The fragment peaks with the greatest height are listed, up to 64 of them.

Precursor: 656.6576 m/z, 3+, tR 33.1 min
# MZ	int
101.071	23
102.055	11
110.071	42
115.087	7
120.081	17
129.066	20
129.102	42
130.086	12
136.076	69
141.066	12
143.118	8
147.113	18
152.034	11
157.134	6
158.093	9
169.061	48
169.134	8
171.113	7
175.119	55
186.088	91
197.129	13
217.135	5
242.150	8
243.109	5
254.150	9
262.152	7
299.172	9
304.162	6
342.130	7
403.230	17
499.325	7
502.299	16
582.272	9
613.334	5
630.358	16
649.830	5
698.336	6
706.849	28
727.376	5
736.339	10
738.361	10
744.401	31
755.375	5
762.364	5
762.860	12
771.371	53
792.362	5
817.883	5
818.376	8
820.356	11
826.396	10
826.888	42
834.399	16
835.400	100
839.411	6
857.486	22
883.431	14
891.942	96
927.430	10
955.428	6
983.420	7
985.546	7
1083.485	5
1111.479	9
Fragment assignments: none
Rank 1: not identified
Measured neutral mass: 1966.951 Da

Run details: Digestion of the proteins employed trypsin. Fragmentation = HCD.